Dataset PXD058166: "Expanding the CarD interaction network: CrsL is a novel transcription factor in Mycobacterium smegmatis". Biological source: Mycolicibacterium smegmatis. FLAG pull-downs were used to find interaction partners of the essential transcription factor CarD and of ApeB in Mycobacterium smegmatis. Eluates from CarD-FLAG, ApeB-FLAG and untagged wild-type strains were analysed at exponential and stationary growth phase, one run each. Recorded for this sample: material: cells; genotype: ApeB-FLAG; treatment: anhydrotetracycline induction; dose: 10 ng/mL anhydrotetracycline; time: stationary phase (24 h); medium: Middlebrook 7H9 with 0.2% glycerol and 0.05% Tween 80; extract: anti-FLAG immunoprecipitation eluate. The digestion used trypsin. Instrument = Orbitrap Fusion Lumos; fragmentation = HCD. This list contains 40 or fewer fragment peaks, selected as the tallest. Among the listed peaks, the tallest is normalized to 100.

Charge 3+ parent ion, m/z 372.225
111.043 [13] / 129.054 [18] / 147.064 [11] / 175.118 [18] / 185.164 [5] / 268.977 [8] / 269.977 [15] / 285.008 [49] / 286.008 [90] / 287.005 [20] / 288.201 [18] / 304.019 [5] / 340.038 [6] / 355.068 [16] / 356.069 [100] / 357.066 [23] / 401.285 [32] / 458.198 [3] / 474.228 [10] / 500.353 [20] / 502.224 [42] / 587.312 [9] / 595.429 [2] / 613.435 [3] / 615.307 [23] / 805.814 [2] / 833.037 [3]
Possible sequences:
1) RDTELVILR (0.99)
PTMs: none
Chemical formula: C48H87N15O15
Explained intensity: 31%
Bond coverage: 5 of 8
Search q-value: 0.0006
Source protein: Carboxymuconolactone decarboxylase (MSMEI_0884, I7G4D8)
Residues: 73-81
Species: Mycolicibacterium smegmatis
Neutral mass: 1113.653 Da
Order taken from the database: R1-E4
Peak labels:
111.043 [13] none / 129.054 [18] none / 147.064 [11] none / 175.118 [18] y1 / 185.164 [5] none / 268.977 [8] none / 269.977 [15] none / 285.008 [49] none / 286.008 [90] none / 287.005 [20] none / 288.201 [18] y2 / 304.019 [5] none / 340.038 [6] none / 355.068 [16] none / 356.069 [100] none / 357.066 [23] none / 401.285 [32] y3 / 458.198 [3] none / 474.228 [10] a4 / 500.353 [20] y4 / 502.224 [42] b4 / 587.312 [9] a5 / 595.429 [2] none / 613.435 [3] y5 / 615.307 [23] b5 / 805.814 [2] none / 833.037 [3] none